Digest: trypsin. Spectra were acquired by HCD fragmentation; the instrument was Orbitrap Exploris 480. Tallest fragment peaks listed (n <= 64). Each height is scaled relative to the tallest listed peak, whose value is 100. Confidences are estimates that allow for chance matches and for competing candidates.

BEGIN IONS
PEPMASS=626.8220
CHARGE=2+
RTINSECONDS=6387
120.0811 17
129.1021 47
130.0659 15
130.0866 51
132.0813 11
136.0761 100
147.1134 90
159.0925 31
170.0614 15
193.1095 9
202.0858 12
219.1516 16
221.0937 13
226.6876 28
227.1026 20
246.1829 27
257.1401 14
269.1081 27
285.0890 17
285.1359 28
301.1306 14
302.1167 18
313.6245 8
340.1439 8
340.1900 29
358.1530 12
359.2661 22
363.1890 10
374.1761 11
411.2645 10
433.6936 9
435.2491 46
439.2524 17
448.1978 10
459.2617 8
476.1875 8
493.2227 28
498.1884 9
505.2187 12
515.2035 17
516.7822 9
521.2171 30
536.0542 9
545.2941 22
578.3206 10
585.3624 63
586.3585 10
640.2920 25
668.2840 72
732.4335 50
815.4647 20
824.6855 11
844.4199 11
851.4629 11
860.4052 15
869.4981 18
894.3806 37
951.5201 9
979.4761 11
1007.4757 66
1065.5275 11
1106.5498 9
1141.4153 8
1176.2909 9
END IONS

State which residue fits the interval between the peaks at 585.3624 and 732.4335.
A difference of 147.0711 is observed; it matches phenylalanine (F), residue mass 147.0684.

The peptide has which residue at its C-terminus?
K, lysine.

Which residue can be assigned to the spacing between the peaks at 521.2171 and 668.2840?
The gap comes to 147.0669. The residue that fits is phenylalanine (F), residue mass 147.0684.

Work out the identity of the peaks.
147.1134: y1 +K, 246.1829: y2 +V, 359.2661: y3 +L, 585.3624: y5 +PE, 732.4335: y6 +F, 869.4981: y7 +H, 435.2491: y7 2+, 516.7822: y8 2+ +Y, 545.2941: y9 2+ +G, 221.0937: b2 +YG, 521.2171: b4 +YH, 668.2840: b5 +F, 894.3806: b7 +PE, 1007.4757: b8 +L, 1106.5498: b9 +V, 129.1021: y1-H2O, 130.0866: y1-NH3, 493.2227: a4, 640.2920: a5, 979.4761: a8, 227.1026: PE internal, 257.1401: HF-CO internal, 285.1359: HF internal, 301.1306: YH internal, 340.1900: PEL internal, 358.1530: GYH internal, 374.1761: FPE internal, 448.1978: YHF internal, 505.2187: GYHF internal, 120.0811: F immonium, 136.0761: Y immonium

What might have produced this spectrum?
YGYHFPELVK
Conf.: high